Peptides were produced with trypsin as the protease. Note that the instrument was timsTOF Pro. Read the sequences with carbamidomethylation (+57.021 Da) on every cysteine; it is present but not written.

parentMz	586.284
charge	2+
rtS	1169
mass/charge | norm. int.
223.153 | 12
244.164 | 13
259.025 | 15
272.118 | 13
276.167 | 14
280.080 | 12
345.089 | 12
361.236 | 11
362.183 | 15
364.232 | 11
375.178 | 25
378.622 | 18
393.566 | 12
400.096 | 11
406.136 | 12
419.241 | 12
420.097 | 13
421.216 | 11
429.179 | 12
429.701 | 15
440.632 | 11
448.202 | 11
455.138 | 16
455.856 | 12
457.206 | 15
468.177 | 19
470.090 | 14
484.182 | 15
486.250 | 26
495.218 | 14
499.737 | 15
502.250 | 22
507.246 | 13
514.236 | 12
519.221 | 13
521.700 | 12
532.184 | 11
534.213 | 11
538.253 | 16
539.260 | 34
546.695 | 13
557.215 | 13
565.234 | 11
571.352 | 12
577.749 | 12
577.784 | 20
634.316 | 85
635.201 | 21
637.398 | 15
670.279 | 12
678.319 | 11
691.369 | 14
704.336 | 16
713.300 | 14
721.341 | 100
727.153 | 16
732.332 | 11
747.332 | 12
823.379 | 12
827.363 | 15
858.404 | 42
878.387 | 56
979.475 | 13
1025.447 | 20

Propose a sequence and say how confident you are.
- AELHSPNEFK | confident, 99%

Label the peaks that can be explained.
y5 at 634.32 | y6 at 721.34 | y7 at 858.40 | y7++ at 429.70 | y8++ at 486.25 | b5 at 538.25 | b7++ at 375.18 | b8 at 878.39 | b9 at 1025.45 | y2-H2O at 276.17 | b7-NH3 at 732.33 | precursor-NH3++ at 577.78